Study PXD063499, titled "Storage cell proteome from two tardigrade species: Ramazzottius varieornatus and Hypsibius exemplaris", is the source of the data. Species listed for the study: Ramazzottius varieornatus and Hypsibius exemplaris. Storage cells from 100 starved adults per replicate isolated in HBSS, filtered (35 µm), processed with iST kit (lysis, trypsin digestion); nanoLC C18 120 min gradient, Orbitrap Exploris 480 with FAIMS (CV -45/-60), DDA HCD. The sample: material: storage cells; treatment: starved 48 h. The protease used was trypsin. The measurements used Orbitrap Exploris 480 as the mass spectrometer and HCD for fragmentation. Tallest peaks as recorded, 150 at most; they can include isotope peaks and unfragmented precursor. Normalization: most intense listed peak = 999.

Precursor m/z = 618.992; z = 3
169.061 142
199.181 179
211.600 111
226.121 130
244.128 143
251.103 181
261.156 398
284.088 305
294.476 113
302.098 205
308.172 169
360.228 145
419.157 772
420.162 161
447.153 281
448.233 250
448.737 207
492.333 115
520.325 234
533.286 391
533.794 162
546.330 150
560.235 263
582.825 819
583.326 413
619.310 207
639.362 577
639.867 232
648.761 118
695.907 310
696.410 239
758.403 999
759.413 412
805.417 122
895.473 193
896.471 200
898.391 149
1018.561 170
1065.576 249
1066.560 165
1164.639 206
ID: EGDYLIVGLHPDSVVNK
Posterior probability: 99%
Modifications: none | Molecular formula: C83H131N21O27 | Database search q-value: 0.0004 | Protein: ethanolamine-phosphate cytidylyltransferase (BV898_18001, A0A9X6NIL4) | Residues: 241-257 | Precursor neutral mass: 1853.954 Da
Peak assignments: 758.403 = y7+; 582.825 = y11++; 639.362 = y12++; 583.326 = y11++ iso1; 759.413 = y7+ iso1; 261.156 = y2+; 533.286 = y10++; 695.907 = y13++; 284.088 = b3-H2O+; 447.153 = b4-H2O+; 560.235 = b5-H2O+; 448.233 = y8++; 1065.576 = y10+; 696.410 = y13++ iso1; 639.867 = y12++ iso1; 448.737 = y8++ iso1; 1164.639 = y11+; 302.098 = b3+; 896.471 = y8+ iso1; 895.473 = y8+; 308.172 = GLH internal; 546.330 = y5+; 360.228 = y3+; 244.128 = y2-NH3+; 169.061 = b2-H2O+